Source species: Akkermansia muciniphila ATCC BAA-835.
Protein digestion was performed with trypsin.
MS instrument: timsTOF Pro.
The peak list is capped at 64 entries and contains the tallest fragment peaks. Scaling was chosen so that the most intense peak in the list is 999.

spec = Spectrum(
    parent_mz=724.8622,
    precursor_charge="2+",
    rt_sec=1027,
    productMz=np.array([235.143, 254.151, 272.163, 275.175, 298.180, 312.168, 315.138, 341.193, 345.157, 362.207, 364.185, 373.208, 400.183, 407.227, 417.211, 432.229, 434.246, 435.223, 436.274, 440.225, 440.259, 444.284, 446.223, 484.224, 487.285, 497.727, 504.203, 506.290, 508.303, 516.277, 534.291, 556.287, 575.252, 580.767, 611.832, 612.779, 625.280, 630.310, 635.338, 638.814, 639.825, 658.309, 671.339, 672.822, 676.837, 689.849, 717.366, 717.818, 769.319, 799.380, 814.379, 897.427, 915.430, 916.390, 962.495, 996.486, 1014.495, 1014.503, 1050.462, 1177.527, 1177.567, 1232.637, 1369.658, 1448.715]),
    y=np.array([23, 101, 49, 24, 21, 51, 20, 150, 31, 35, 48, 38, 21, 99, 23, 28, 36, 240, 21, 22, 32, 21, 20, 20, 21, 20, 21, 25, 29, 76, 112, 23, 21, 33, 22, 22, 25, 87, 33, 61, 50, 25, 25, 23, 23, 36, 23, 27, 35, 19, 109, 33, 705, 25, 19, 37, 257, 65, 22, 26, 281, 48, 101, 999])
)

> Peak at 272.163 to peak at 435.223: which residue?
A difference of 163.060 is observed; it matches tyrosine (Y), residue mass 163.063.

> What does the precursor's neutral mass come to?
Multiplying (m/z − 1.00728) by 2 gives a neutral mass of 1447.710 Da.

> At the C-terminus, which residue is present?
Lysine, symbol K.

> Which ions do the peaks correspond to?
341.193	y3
440.259	y4
814.379	y7
915.430	y8
1014.503	y9
1177.567	y10
638.814	y11^2
272.163	b3
435.223	b4
534.291	b5
635.338	b6
897.427	y8-H2O
996.486	y9-H2O
580.767	y10-NH3^2
630.310	y11-NH3^2
254.151	b3-H2O
417.211	b4-H2O
516.277	b5-H2O
407.227	a4
1448.715	precursor
345.157	int NMV
362.207	int VYV
364.185	int TVY

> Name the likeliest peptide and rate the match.
- ATVYVTENMVGHK | 99%

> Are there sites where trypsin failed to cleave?
Count: 0.

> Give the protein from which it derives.
Small ribosomal subunit protein uS19 (rpsS, B2UMT6), residues 58 to 70.

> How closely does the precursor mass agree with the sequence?
The error is -2.1 ppm, given a calculated m/z of 724.8638.